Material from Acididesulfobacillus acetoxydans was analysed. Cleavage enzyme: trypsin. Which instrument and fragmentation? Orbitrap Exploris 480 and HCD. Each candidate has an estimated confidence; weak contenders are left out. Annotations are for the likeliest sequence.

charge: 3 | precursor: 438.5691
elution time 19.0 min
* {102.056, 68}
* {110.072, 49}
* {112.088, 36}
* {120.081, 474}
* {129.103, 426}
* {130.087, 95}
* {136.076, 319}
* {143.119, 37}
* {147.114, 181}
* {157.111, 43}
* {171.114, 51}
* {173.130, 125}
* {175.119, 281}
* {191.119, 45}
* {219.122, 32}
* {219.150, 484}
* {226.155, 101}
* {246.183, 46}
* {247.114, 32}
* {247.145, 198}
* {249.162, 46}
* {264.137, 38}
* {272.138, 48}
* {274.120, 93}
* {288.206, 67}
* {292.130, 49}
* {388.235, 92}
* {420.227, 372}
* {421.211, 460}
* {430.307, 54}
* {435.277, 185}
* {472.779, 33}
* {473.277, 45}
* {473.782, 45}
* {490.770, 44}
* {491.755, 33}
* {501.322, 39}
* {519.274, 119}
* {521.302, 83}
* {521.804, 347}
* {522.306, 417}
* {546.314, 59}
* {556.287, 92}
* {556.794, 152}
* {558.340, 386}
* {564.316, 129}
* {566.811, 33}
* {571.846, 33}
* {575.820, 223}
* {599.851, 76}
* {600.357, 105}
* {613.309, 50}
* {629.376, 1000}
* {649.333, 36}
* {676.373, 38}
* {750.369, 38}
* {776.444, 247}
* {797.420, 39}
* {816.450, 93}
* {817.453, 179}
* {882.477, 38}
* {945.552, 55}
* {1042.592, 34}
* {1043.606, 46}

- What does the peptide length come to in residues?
  The peptide is 10 residues long.

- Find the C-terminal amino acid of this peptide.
  Arginine, R.

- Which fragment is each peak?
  {"y1": 175.119, "y2": 288.206, "y3": 435.277, "y4": 564.316, "y8(2+)": 519.274, "y9(2+)": 575.820, "b5": 649.333, "b6": 750.369, "y1-18": 157.111, "y4-18": 546.314, "y9-18(2+)": 566.811, "a2": 249.162, "imm(E)": 102.056, "imm(R-17)": 112.088, "imm(F)": 120.081, "imm(Y)": 136.076}

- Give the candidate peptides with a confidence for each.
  {"YLRESTEFLR": 0.99}

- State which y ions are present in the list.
  y1, y2, y3, y4, y8 and y9.

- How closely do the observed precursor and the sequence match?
  m/z calculated: 438.5665. Resulting error: +6.0 ppm.